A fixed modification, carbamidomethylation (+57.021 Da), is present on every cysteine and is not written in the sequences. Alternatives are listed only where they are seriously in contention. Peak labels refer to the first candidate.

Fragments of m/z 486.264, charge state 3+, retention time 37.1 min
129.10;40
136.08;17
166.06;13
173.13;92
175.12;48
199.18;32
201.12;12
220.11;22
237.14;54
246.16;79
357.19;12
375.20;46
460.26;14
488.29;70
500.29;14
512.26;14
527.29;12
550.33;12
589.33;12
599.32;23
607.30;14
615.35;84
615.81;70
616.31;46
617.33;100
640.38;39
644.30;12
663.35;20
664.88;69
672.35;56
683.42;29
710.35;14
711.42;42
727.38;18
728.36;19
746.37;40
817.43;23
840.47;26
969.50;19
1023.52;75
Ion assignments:
175.12,y1 +R
246.16,y2 +A
375.20,y3 +E
488.29,y4 +L
617.33,y5 +E
746.37,y6 +E
615.81,y10^2
672.35,y11^2 +I
640.38,b5
711.42,b6 +A
840.47,b7 +E
969.50,b8 +E
357.19,y3-H2O
599.32,y5-H2O
728.36,y6-H2O
607.30,y10-NH3^2
663.35,y11-H2O^2
199.18,a2
683.42,a6
527.29,internal IREQ
Possible sequences: {"IIREQAEELEAR": "firm"}
Mods: none
Formula: C61H105N19O22
Matched intensity: 55%
Residues whose order the peaks leave open: R3-Q5

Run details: The proteins had been digested by trypsin. The mass spectrometer used was Q Exactive, with HCD as the fragmentation method.